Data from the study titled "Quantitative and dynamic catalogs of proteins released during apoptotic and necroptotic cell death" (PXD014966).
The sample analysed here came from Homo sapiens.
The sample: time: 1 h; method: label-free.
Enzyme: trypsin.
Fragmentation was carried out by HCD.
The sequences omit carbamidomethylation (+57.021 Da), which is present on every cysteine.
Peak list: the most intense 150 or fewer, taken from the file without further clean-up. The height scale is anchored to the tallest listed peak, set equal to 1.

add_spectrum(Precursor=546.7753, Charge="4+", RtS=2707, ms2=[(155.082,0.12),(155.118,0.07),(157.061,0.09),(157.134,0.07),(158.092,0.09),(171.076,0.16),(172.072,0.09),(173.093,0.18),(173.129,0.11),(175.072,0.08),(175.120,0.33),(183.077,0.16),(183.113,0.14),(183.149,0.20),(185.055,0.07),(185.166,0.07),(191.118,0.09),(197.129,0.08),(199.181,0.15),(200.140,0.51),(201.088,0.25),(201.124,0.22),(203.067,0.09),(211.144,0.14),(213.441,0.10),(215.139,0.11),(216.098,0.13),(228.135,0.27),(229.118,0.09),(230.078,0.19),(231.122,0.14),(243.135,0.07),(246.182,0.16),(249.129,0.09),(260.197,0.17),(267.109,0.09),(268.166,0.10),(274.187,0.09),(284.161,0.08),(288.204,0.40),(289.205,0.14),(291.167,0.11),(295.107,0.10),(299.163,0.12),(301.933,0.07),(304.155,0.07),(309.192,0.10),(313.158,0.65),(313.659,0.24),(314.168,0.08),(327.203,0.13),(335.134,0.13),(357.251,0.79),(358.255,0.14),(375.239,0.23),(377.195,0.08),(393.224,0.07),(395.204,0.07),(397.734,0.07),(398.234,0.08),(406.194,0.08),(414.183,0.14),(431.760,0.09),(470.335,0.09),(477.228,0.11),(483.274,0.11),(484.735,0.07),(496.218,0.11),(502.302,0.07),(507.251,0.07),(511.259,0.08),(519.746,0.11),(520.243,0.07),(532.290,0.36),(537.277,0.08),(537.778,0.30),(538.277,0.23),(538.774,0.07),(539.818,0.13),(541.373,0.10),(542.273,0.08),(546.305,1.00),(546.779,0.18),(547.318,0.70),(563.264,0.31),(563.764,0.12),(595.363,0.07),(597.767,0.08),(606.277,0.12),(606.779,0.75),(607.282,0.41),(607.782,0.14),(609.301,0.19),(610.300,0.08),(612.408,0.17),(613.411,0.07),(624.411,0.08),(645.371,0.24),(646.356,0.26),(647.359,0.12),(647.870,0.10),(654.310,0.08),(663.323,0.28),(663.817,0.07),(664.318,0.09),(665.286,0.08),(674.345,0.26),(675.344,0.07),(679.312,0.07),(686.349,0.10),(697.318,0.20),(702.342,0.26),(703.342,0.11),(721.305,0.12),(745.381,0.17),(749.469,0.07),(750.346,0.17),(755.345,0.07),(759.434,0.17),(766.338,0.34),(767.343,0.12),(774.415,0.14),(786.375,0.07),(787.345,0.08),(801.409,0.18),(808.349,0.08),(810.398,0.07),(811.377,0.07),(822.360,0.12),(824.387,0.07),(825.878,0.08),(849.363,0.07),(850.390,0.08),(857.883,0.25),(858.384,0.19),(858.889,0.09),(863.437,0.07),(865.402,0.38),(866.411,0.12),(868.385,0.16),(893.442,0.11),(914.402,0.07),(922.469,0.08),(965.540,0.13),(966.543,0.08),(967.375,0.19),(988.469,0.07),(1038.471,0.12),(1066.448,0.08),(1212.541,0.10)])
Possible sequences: {"KHEFM[Oxidation]SDTNLSEHAAIPLK": "fairly confident, 90%"}
Molecular formula: C95H150N26O31S
Calculated monoisotopic mass: 2183.0681 Da
Precursor mass error: +1.8 ppm
Explained intensity: 15%
Bonds covered: 11 of 18
From protein: Dedicator of cytokinesis protein 2 (DOCK2, Q92608)
Species: Homo sapiens
Precursor neutral mass: 2183.072 Da
Identified fragments: y(3) (357.251); b(15)(2+) (857.883); y(7)(2+) (375.239); b(15)(2+) 13C (858.384); precursor(4+) (546.779); y(2) (260.197); y(6) (612.408); y(3) 13C (358.255); y(10)(2+) (539.818); y(9) (965.540); b(14)(2+) (822.360); y(9)(2+) (483.274); y(5) (541.373); b(15)(2+) 13C2 (858.889); y(4) (470.335); y(9) 13C (966.543); b(3)-18 (377.195); y(11)(3+) (398.234); b(4) (542.273); b(15)-17(2+) (849.363); y(6) 13C (613.411); b(3) (395.204); y(7) (749.469)